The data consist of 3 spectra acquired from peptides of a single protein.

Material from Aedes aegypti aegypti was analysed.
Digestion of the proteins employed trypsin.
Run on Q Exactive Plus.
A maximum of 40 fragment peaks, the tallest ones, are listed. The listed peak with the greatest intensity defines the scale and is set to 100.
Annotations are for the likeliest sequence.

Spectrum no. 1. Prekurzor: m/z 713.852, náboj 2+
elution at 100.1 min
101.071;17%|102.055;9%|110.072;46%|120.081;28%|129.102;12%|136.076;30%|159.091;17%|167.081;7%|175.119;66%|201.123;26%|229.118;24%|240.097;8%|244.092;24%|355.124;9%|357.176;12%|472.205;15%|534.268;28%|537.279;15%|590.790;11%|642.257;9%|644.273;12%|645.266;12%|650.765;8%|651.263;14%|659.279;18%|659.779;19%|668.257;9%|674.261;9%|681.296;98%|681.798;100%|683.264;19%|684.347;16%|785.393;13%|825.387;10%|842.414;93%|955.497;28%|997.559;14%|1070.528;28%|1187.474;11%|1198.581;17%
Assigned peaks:
- y1+ +R, 175.119
- y4+ +TFN, 537.279
- y5+ +F, 684.347
- y6+ +T, 785.393
- y7+ +G, 842.414
- y8+ +I, 955.497
- y9+ +D, 1070.528
- y10+ +Q, 1198.581
- b2+ +VE, 229.118
- b3+ +Q, 357.176
- b4+ +D, 472.205
- y7-NH3+, 825.387
- y10-H2O++, 590.790
- a2+, 201.123
- int. QD, 244.092
- Imm-Q, 101.071
- Imm-E, 102.055
- Imm-F, 120.081
Candidate: VEQDIGTFTFNR (0.99)

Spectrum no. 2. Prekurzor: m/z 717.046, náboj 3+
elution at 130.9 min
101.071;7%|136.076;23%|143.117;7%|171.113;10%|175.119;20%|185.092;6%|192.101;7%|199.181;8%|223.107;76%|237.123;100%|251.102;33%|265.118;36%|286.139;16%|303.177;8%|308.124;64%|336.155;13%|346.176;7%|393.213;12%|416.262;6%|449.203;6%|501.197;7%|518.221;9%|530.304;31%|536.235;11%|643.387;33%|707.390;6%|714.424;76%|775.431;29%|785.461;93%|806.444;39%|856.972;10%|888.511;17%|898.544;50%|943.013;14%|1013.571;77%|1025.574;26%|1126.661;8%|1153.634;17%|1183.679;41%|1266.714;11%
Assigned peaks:
- y1+ +R, 175.119
- y7+, 775.431
- y8+ +I, 888.511
- y9+ +H, 1025.574
- y10+ +Q, 1153.634
- y11+ +L, 1266.714
- y12++ +F, 707.390
- y14++ +PT, 806.444
- y15++ +T, 856.972
- y17++ +AT, 943.013
- b2+ +TY, 265.118
- b3+ +A, 336.155
- a2+, 237.123
- int. PTF, 346.176
- Imm-Q, 101.071
- Imm-Y, 136.076
Candidate: TYATTPTFLQHISTEAVLR (0.99)

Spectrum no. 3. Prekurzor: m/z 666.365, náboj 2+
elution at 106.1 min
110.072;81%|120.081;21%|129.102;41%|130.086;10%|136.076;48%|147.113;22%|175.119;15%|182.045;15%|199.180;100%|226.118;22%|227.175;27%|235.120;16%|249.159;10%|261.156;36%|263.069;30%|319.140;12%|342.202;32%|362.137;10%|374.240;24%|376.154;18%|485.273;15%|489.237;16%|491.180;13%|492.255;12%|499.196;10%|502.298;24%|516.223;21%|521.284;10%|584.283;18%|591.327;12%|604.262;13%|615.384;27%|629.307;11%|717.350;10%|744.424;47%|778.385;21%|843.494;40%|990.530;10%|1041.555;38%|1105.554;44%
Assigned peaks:
- y1+ +K, 147.113
- y2+ +N, 261.156
- y3+ +L, 374.240
- y4+ +Q, 502.298
- y5+ +I, 615.384
- y6+ +E, 744.424
- y7+ +V, 843.494
- y8+ +M(ox), 990.530
- y9+ +D, 1105.554
- b2+ +LL, 227.175
- b3+ +D, 342.202
- b4+ +M(ox), 489.237
- b6+ +VE, 717.350
- y1-H2O+, 129.102
- y1-NH3+, 130.086
- y4-NH3+, 485.273
- y9-CH4SO+, 1041.555
- a2+, 199.180
- int. DM(ox), 263.069
- int. DM(ox)V, 362.137
- int. LDM(ox), 376.154
- int. DM(ox)VE, 491.180
Candidate: LLDM(ox)VEIQLNK (0.99)

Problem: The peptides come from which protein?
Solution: Uncharacterized protein (110678777, A0A6I8U4P4).